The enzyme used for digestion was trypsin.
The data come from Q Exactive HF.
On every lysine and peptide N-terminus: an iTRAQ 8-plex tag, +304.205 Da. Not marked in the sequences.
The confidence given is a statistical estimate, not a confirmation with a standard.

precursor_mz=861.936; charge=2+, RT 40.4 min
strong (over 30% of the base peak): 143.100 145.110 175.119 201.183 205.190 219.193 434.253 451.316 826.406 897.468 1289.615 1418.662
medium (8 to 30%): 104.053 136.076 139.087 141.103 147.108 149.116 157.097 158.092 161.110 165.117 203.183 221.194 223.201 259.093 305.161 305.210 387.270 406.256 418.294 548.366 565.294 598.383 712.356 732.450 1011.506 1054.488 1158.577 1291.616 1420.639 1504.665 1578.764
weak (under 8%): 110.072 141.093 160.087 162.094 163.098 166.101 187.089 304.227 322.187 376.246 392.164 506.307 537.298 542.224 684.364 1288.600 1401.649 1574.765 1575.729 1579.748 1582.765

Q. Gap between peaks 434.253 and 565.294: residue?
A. Measured gap 131.041 versus residue mass 131.040: a match to methionine (M).

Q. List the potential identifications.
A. EMFNPMYALFR
Conf.: 99%

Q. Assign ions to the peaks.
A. {"175.119": "y1", "322.187": "y2", "506.307": "y4", "897.468": "y7", "1011.506": "y8", "1158.577": "y9", "1289.615": "y10", "434.253": "b1", "565.294": "b2", "712.356": "b3", "826.406": "b4", "1054.488": "b6", "1288.600": "b8", "158.092": "y1-NH3", "305.161": "y2-NH3", "406.256": "a1", "537.298": "a2", "684.364": "a3", "392.164": "int PMY", "104.053": "immonium M", "136.076": "immonium Y", "305.210": "cleaved tag"}